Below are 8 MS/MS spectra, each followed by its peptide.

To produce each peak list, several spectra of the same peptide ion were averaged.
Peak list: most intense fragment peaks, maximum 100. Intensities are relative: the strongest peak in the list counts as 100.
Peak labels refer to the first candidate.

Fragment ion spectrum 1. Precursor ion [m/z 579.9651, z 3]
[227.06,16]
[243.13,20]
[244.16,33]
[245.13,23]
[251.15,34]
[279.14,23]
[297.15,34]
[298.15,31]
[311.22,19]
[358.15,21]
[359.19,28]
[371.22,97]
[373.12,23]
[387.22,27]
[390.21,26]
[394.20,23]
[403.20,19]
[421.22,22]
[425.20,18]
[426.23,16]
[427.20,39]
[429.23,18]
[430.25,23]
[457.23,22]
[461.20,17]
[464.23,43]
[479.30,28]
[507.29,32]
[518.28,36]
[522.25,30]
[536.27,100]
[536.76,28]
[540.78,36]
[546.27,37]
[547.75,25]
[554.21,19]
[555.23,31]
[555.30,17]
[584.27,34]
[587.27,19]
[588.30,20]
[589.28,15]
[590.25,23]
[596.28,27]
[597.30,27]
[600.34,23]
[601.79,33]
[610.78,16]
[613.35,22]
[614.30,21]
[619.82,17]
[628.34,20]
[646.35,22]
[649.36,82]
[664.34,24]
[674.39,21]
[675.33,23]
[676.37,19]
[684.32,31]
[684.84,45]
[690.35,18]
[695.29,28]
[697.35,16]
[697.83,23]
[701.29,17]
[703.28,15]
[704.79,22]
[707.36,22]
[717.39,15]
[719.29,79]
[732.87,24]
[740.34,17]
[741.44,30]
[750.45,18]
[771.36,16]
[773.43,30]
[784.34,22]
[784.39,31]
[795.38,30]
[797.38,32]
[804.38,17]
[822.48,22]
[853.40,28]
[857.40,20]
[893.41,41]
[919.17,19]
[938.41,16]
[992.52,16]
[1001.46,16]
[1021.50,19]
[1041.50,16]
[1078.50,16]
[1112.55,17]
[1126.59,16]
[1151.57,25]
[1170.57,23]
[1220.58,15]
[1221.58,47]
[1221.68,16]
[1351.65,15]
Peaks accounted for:
279.14 b4-18
297.15 b4
371.22 y4
518.28 y5
536.27 b7
646.35 y6
649.36 b8
717.39 y7
893.41 b10
1021.50 b11
1220.58 b13
Assignment: GPAAAPAIEDQAQFPALA
Assignment confidence: high, 90%

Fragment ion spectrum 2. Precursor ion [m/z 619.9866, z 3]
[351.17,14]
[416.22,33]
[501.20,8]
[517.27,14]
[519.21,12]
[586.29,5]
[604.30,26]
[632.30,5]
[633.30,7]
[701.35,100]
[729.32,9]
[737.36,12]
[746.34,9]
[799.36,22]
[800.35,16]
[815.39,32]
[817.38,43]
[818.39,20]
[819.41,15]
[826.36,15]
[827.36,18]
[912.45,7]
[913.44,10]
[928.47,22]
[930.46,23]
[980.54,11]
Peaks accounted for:
351.17 y7^2
416.22 y4
501.20 b4-18
517.27 y5
519.21 b4
586.29 y6-18
604.30 y6
632.30 b5
701.35 y7
729.32 b6-17
746.34 b6
799.36 b7-18
800.35 b7-17
815.39 y8
817.38 b7
818.39 b7 isotope
912.45 b8-18
913.44 b8-17
928.47 y9
930.46 b8
Assignment: EFNQINALLNPSTPGSR
Assignment confidence: very high, 99%

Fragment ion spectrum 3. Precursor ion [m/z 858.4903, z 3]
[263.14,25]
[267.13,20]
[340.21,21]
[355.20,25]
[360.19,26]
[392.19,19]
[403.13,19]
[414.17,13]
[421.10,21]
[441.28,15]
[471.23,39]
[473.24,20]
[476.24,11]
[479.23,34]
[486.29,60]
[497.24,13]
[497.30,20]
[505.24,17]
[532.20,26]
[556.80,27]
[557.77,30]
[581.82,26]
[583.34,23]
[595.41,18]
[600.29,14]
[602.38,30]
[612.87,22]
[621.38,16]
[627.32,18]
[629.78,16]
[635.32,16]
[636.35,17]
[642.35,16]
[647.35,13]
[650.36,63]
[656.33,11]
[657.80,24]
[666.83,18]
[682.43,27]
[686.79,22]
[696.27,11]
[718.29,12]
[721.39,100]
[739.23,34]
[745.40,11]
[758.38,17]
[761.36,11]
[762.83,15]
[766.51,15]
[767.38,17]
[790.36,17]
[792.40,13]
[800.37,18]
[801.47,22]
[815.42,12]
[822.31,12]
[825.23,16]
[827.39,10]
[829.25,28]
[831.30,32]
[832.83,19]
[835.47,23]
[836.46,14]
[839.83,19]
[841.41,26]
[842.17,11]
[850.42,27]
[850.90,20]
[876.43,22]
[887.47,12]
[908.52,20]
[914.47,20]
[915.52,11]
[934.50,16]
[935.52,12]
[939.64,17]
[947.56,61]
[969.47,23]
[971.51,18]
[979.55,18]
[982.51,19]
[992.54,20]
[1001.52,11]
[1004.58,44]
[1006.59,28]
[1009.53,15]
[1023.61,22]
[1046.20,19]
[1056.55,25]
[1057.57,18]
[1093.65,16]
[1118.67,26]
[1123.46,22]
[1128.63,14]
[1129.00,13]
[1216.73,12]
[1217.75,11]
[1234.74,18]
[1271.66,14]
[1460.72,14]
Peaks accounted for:
486.29 b5
650.36 y6
656.33 b7-18
721.39 y7
934.50 b9
947.56 y9
1004.58 y10
1216.73 y12
1217.75 y12 isotope
Assignment: GTLITGMLFFYLVLGILAGYVGVR
Assignment confidence: high, 90%

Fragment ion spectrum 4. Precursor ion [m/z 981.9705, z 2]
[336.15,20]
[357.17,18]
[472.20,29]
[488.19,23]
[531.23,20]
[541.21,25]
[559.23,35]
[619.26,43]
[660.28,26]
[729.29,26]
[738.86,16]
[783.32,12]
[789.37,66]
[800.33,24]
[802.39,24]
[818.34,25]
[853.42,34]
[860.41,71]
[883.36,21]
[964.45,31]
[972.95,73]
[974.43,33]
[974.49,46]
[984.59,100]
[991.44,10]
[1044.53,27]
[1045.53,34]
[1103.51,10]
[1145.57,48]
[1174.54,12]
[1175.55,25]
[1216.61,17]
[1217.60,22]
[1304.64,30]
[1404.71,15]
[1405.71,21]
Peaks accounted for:
472.20 y3
488.19 b4
531.23 a5
541.21 b5-18
559.23 b5
619.26 y4
660.28 b6
729.29 b7-18
789.37 y6
800.33 b8-18
802.39 y15^2
818.34 b8
860.41 y7
972.95 precursor-18^2
1044.53 y9
1045.53 y9 isotope
1103.51 b11
1145.57 y10
1174.54 b12
1216.61 y11
1217.60 y11 isotope
1404.71 y13
1405.71 y13 isotope
Assignment: EETQATSATALAGLFHC[Carbamidomethyl]R
Assignment confidence: very high, 99%

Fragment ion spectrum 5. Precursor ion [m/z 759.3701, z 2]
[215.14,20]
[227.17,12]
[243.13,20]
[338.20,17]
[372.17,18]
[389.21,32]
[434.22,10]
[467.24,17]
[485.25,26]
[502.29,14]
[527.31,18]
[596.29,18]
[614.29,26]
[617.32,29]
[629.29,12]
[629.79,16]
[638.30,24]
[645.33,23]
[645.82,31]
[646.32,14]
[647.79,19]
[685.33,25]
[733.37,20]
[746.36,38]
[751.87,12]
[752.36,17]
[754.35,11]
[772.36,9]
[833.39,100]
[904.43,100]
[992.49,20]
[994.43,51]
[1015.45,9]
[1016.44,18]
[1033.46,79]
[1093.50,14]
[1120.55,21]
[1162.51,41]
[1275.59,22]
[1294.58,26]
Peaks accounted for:
215.14 a2
227.17 LL internal
243.13 b2
338.20 b3-18
372.17 LEE internal
389.21 y3
467.24 b4-18
485.25 b4
502.29 y4
596.29 b5-18
614.29 b5
617.32 y5
629.29 y11-18^2
629.79 y11-17^2
638.30 y11^2
685.33 b6
746.36 y6
754.35 b7-18
772.36 b7
833.39 y7
904.43 y8
1015.45 y9-18
1016.44 b9
1033.46 y9
1162.51 y10
1275.59 y11
Assignment: ELLEEASEDINQK
Assignment confidence: very high, 99%

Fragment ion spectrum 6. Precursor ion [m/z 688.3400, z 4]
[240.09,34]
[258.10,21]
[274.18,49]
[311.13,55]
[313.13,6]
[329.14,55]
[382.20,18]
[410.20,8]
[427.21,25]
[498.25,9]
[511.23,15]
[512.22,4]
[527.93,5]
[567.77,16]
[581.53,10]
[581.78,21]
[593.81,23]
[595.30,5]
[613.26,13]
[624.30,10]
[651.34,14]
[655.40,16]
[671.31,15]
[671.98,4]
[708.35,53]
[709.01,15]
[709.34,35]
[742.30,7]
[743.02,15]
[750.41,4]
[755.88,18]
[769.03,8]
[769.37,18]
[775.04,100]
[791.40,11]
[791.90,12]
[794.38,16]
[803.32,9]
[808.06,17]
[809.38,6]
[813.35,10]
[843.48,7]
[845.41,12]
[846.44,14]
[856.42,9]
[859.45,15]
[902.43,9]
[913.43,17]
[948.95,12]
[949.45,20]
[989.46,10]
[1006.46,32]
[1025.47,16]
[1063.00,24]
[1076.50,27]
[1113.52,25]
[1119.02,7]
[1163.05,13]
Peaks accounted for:
240.09 b2-18
258.10 b2
274.18 y2
311.13 b3-18
329.14 b3
410.20 b4-18
427.21 PTID internal
498.25 PTIDA internal
527.93 y15^3
595.30 y11^2
613.26 PTIDAD internal
651.34 y5
671.31 y19^3
708.35 y6
709.01 y20^3
709.34 y20^3 isotope
755.88 y14^2
775.04 y22^3
791.40 y15^2
791.90 y15^2 isotope
808.06 y23^3
845.41 y7
902.43 y8
913.43 y17^2
948.95 y18^2
949.45 y18^2 isotope
989.46 y9
1006.46 y19^2
1063.00 y20^2
1076.50 y10
1113.52 y21^2
Assignment: EQAVPTIDADEAHALLSSGHGYVDVR
Assignment confidence: very high, 99%

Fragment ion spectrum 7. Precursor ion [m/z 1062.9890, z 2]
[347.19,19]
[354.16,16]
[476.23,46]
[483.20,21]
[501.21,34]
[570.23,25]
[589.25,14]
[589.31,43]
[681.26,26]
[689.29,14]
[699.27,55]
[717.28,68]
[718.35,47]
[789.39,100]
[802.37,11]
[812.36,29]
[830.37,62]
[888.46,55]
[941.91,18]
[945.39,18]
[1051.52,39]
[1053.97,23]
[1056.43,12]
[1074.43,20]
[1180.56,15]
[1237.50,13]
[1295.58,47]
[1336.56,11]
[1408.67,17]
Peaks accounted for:
347.19 y3
354.16 b3-18
476.23 y4
483.20 b4-18
501.21 b4
570.23 b5-18
589.31 y5
689.29 a6
699.27 b6-18
717.28 b6
718.35 y6
789.39 y7
802.37 a7
812.36 b7-18
830.37 b7
888.46 y8
941.91 y16^2
945.39 b8
1051.52 y9
1053.97 precursor-18^2
1056.43 b9-18
1074.43 b9
1180.56 y10
1237.50 b10
1295.58 y11
1336.56 b11
1408.67 y12
Assignment: ELEESEIDEYVAEIEAEK
Assignment confidence: very high, 99%

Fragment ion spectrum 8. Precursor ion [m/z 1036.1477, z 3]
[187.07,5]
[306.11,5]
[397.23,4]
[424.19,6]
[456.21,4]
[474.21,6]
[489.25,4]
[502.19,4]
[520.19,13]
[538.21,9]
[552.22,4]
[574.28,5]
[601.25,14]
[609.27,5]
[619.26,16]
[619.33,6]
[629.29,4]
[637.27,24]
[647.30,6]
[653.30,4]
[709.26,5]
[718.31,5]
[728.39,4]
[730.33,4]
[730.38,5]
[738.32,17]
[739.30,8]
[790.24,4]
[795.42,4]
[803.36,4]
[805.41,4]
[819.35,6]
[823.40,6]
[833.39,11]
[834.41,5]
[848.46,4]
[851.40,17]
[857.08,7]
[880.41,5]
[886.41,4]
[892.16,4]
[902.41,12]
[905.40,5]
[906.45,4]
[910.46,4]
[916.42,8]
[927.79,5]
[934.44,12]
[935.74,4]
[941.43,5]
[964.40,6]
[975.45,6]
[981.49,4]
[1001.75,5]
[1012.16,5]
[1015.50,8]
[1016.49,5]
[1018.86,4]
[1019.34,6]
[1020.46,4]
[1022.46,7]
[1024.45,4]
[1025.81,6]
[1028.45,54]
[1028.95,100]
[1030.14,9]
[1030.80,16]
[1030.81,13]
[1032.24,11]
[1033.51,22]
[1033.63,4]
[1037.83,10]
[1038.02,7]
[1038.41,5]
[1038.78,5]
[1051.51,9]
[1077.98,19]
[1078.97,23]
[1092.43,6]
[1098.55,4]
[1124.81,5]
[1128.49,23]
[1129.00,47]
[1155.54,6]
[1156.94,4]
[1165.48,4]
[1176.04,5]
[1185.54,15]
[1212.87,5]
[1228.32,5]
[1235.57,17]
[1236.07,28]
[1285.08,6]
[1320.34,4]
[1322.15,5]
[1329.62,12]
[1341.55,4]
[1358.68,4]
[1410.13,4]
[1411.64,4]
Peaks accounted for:
187.07 b2
520.19 b5-18
538.21 b5
619.26 b6-18
619.33 y7
637.27 b6
730.33 y8-17
738.32 b7
819.35 y15^2
823.40 a8
833.39 b8-18
851.40 b8
934.44 b9-18
981.49 y10
1028.45 y19^2
1028.95 y19^2 isotope
1030.14 precursor-18^3
1033.51 b10-18
1051.51 b10
1077.98 y20^2
1128.49 y21^2
1129.00 y21^2 isotope
1176.04 y22-18^2
1235.57 y23^2
1236.07 b22-17^2
1285.08 y24^2
1410.13 y26^2
Assignment: GETYSVTLTVPGTYGFYC[Carbamidomethyl]EPHQGAGMVGK
Assignment confidence: high, 90%

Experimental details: Sampled organism(s): Zea mays. Fragmentation by CID.